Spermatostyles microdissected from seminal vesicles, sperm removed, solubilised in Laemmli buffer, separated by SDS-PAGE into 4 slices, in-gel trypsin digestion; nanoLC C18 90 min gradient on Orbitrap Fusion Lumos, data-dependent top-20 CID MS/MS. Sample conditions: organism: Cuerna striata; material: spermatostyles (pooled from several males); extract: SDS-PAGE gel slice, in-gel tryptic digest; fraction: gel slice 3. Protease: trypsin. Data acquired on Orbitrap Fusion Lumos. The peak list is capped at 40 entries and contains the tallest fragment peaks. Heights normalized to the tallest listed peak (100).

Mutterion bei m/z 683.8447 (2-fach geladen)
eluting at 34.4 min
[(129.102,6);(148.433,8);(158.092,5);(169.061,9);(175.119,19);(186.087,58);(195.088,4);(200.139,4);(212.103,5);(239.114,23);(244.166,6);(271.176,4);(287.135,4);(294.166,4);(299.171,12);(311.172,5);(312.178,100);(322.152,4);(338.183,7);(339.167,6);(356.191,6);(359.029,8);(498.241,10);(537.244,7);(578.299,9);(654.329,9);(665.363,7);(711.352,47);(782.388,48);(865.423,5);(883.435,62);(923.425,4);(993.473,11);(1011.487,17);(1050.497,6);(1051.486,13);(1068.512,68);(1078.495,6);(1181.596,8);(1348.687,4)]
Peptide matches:
1. ANIGQTAGGVAN(deam)HR, very strong
Modified residues: deamidation on N12 | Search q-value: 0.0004 | From protein: NADP-dependent oxidoreductase domain-containing protein (g.36223, A0A1B6FRX0) | Residues: 126-139 | Measured neutral mass: 1365.675 Da
Annotated peaks:
[(129.102,6) (?);(148.433,8) (?);(158.092,5) (a2);(169.061,9) (b2-NH3);(175.119,19) (y1);(186.087,58) (b2);(195.088,4) (?);(200.139,4) (?);(212.103,5) (?);(239.114,23) (?);(244.166,6) (?);(271.176,4) (a3);(287.135,4) (internal-GQT);(294.166,4) (y2-H2O);(299.171,12) (b3);(311.172,5) (?);(312.178,100) (y2);(322.152,4) (?);(338.183,7) (b4-H2O);(339.167,6) (b4-NH3);(356.191,6) (b4);(359.029,8) (?);(498.241,10) (y4);(537.244,7) (?);(578.299,9) (?);(654.329,9) (y6);(665.363,7) (?);(711.352,47) (y7);(782.388,48) (y8);(865.423,5) (y9-H2O);(883.435,62) (y9);(923.425,4) (?);(993.473,11) (y10-H2O);(1011.487,17) (y10);(1050.497,6) (y11-H2O);(1051.486,13) (y11-NH3);(1068.512,68) (y11);(1078.495,6) (?);(1181.596,8) (y12);(1348.687,4) (?)]